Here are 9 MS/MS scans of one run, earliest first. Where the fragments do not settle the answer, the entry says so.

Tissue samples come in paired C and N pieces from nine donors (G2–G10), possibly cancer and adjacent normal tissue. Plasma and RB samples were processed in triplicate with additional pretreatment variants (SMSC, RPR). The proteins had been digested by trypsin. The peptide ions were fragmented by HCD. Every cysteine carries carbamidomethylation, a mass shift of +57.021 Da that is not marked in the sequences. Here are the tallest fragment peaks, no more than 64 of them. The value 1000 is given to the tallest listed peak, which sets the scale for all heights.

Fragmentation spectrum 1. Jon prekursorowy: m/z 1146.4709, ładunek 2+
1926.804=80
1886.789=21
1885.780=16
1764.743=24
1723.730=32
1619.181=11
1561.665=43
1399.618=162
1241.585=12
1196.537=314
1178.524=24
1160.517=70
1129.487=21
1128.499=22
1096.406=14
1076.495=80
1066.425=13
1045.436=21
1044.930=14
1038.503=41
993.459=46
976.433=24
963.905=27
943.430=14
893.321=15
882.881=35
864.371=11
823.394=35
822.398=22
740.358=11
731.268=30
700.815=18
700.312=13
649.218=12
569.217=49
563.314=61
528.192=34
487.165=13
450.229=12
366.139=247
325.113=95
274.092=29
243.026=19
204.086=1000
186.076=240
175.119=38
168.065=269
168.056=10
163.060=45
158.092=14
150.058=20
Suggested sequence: N(HexNAc4Hex3)NSDISSTR
Posterior probability: 90%
Also possible: none
Formula: C87H146N18O53 | Share of listed intensity explained: 73% | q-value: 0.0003 | Measured neutral mass: 2290.927 Da
Annotated peaks:
m/z 158.092: y1-NH3+
m/z 168.065: oxonium HexNAc-2H2O
m/z 175.119: y1+
m/z 186.076: oxonium HexNAc-H2O
m/z 204.086: oxonium HexNAc
m/z 366.139: oxonium HexHexNAc
m/z 450.229: y4+
m/z 528.192: oxonium Hex2HexNAc
m/z 563.314: y5+
m/z 700.312: Y2++
m/z 700.815: Y2++ isotope
m/z 993.459: Y0+
m/z 1196.537: Y1+
m/z 1399.618: Y2+
m/z 1561.665: Y3+
m/z 1723.730: Y4+
m/z 1885.780: Y5+
m/z 1886.789: Y5+ isotope

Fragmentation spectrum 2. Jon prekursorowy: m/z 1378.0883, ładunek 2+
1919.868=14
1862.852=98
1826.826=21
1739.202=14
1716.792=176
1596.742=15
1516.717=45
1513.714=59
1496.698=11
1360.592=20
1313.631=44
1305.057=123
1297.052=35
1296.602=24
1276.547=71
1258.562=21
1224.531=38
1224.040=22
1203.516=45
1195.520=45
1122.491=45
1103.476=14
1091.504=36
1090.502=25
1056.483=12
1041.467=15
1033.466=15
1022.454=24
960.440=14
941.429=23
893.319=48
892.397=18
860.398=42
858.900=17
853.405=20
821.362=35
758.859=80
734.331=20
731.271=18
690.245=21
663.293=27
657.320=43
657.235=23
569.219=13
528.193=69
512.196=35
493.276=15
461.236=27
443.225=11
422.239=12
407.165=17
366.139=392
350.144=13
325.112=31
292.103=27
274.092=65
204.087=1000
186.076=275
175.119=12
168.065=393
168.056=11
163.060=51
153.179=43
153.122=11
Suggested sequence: AEPPLNASASDQGEK carrying about 1241 Da of N-glycan of unsettled composition
Posterior probability: 90%
Also possible: none
Measured neutral mass: 2754.162 Da
Annotated peaks:
m/z 168.065: oxonium HexNAc-2H2O
m/z 186.076: oxonium HexNAc-H2O
m/z 204.087: oxonium HexNAc
m/z 366.139: oxonium HexHexNAc
m/z 422.239: internal PPLN
m/z 443.225: y4-H2O+
m/z 461.236: y4+
m/z 493.276: internal PPLNA
m/z 512.196: oxonium HexHexNAcFuc
m/z 528.193: oxonium Hex2HexNAc
m/z 657.320: y13++
m/z 663.293: y6+
m/z 734.331: y7+
m/z 821.362: y8+
m/z 858.900: Y1++
m/z 892.397: y9+
m/z 960.440: Y2++
m/z 1033.466: Y2+Fuc++
m/z 1041.467: Y3++
m/z 1122.491: Y4++
m/z 1203.516: Y5++
m/z 1296.602: y13-NH3+
m/z 1313.631: y13+
m/z 1513.714: Y0+
m/z 1716.792: Y1+
m/z 1862.852: Y1+Fuc+
m/z 1919.868: Y2+

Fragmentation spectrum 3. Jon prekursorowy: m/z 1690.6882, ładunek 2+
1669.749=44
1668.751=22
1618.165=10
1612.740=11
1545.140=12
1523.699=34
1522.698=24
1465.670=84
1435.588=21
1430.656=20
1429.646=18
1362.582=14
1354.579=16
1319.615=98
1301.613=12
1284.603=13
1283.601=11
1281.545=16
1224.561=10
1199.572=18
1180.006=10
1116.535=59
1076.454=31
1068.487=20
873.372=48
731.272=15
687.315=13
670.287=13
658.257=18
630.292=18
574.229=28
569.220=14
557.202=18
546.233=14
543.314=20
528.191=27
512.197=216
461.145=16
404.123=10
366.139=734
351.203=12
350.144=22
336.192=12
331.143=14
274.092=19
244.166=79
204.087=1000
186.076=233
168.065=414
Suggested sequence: NECGILADPK carrying about 2264 Da of N-glycan of unsettled composition
Posterior probability: 90%
Also possible: none
Measured neutral mass: 3379.362 Da
Annotated peaks:
m/z 168.065: oxonium HexNAc-2H2O
m/z 186.076: oxonium HexNAc-H2O
m/z 204.087: oxonium HexNAc
m/z 244.166: y2+
m/z 331.143: internal CGI
m/z 366.139: oxonium HexHexNAc
m/z 404.123: b3+
m/z 461.145: b4+
m/z 512.197: oxonium HexHexNAcFuc
m/z 528.191: oxonium Hex2HexNAc
m/z 543.314: y5+
m/z 546.233: a5+
m/z 557.202: b5-NH3+
m/z 574.229: b5+
m/z 670.287: b6-NH3+
m/z 687.315: b6+
m/z 873.372: b8+
m/z 1116.535: Y0+
m/z 1319.615: Y1+
m/z 1465.670: Y1+Fuc+
m/z 1522.698: Y2+
m/z 1523.699: Y2+ isotope
m/z 1668.751: Y2+Fuc+
m/z 1669.749: Y2+Fuc+ isotope

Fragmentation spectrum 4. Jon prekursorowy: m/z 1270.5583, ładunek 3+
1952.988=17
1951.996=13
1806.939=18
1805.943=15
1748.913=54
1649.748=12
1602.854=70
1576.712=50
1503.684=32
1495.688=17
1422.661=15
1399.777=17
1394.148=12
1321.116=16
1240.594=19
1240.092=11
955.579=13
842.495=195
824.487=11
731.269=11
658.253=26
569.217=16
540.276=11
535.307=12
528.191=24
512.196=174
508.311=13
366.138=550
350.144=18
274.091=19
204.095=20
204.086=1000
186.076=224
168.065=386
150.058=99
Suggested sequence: ASNATLPPITVTSK plus an N-glycan near 2409 Da; its composition is open, taking the precursor as the M+1 isotope peak
Posterior probability: 90%
Also possible: none
Measured neutral mass: 3808.653 Da
Annotated peaks:
m/z 168.065: oxonium HexNAc-2H2O
m/z 186.076: oxonium HexNAc-H2O
m/z 204.086: oxonium HexNAc
m/z 274.091: oxonium NeuAc-H2O
m/z 366.138: oxonium HexHexNAc
m/z 508.311: internal PPITV
m/z 512.196: oxonium HexHexNAcFuc
m/z 528.191: oxonium Hex2HexNAc
m/z 535.307: y5+
m/z 540.276: b6-H2O+
m/z 824.487: y8-H2O+
m/z 842.495: y8+
m/z 955.579: y9+
m/z 1399.777: Y0+
m/z 1602.854: Y1+
m/z 1748.913: Y1+Fuc+
m/z 1805.943: Y2+
m/z 1806.939: Y2+ isotope
m/z 1951.996: Y2+Fuc+
m/z 1952.988: Y2+Fuc+ isotope

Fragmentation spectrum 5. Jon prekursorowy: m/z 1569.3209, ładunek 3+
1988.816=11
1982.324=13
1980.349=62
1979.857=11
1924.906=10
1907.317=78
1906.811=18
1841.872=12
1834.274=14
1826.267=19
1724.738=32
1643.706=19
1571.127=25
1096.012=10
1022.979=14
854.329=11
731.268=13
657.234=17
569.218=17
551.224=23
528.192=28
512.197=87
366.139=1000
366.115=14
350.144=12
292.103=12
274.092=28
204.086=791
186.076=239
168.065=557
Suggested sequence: unknown
Measured neutral mass: 4704.941 Da

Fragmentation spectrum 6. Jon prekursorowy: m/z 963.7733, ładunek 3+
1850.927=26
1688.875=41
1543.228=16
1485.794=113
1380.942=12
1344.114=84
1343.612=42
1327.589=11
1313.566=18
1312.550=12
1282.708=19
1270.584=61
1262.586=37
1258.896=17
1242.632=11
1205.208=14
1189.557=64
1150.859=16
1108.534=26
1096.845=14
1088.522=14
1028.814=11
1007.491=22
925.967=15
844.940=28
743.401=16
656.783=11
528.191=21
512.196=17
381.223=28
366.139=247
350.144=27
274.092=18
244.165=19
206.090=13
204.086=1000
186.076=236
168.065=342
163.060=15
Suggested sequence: AEFN(HexNAc4Hex4Fuc1)ITLIHPK
Posterior probability: 90%
Also possible: none
Formula: C122H197N19O60 | Share of listed intensity explained: 79% | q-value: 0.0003 | Measured neutral mass: 2888.298 Da
Annotated peaks:
m/z 168.065: oxonium HexNAc-2H2O
m/z 186.076: oxonium HexNAc-H2O
m/z 204.086: oxonium HexNAc
m/z 244.165: y2+
m/z 366.139: oxonium HexHexNAc
m/z 381.223: y3+
m/z 512.196: oxonium HexHexNAcFuc
m/z 528.191: oxonium Hex2HexNAc
m/z 743.401: Y1++
m/z 844.940: Y2++
m/z 925.967: Y3++
m/z 1282.708: Y0+
m/z 1485.794: Y1+
m/z 1688.875: Y2+
m/z 1850.927: Y3+

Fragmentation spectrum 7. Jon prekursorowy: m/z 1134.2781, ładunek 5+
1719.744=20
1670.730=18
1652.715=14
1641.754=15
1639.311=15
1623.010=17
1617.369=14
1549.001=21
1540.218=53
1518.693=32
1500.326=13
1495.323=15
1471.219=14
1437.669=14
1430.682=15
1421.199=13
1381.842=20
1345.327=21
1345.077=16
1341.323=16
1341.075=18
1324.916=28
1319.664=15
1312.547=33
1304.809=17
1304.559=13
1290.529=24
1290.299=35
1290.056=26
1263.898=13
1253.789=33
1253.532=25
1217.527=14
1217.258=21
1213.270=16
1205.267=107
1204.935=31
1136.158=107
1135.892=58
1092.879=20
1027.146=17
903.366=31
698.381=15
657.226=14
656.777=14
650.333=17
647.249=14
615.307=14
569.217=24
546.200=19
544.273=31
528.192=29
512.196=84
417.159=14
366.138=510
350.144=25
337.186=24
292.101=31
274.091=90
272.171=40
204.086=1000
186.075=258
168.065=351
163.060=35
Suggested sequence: unidentified
Measured neutral mass: 5666.354 Da

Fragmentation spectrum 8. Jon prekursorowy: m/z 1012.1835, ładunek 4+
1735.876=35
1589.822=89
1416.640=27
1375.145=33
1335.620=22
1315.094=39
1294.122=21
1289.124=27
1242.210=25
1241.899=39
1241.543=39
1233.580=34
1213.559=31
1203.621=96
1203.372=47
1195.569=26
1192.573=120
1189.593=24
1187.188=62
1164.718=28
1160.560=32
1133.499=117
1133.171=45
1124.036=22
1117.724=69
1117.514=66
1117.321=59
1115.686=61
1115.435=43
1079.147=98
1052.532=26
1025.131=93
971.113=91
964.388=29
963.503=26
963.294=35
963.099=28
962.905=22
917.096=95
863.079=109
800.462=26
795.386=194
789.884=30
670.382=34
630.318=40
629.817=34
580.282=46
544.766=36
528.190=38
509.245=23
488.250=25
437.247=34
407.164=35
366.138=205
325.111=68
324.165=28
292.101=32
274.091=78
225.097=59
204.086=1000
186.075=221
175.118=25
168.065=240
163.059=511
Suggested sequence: HSVLWNAMIHPLCNM(ox)TLK, glycosylated (about 1865 Da of glycan, composition uncertain)
Posterior probability: 90%
Also possible: none
Measured neutral mass: 4044.705 Da
Annotated peaks:
m/z 168.065: oxonium HexNAc-2H2O
m/z 186.075: oxonium HexNAc-H2O
m/z 204.086: oxonium HexNAc
m/z 225.097: b2+
m/z 324.165: b3+
m/z 366.138: oxonium HexHexNAc
m/z 437.247: b4+
m/z 528.190: oxonium Hex2HexNAc
m/z 795.386: Y1+++
m/z 863.079: Y2+++
m/z 917.096: Y3+++
m/z 971.113: Y4+++
m/z 1025.131: Y5+++
m/z 1052.532: b9+
m/z 1189.593: b10+
m/z 1192.573: Y1++
m/z 1294.122: Y2++
m/z 1375.145: Y3++

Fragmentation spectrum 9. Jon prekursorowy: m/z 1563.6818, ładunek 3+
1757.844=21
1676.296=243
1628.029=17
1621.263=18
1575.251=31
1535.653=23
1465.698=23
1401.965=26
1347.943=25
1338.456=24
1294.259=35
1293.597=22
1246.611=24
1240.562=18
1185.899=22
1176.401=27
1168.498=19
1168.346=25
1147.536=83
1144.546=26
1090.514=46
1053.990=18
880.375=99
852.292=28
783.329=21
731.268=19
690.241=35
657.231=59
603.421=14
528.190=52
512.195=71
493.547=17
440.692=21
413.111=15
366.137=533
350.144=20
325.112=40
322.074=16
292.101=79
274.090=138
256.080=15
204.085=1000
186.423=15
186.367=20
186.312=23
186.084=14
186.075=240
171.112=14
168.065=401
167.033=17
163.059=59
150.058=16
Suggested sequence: AVIFFGDQEHPNVTEFAVGPLPGPCYMR plus an N-glycan near 1541 Da; its composition is open
Posterior probability: 90%
Also possible: none
Measured neutral mass: 4688.024 Da
Annotated peaks:
m/z 168.065: oxonium HexNAc-2H2O
m/z 171.112: b2+
m/z 186.075: oxonium HexNAc-H2O
m/z 204.085: oxonium HexNAc
m/z 366.137: oxonium HexHexNAc
m/z 440.692: y7++
m/z 528.190: oxonium Hex2HexNAc
m/z 783.329: y6+
m/z 880.375: y7+
m/z 1090.514: y9+
m/z 1144.546: b10+
m/z 1147.536: y10+
m/z 1246.611: y11+
m/z 1293.597: Y4+++
m/z 1676.296: Y1++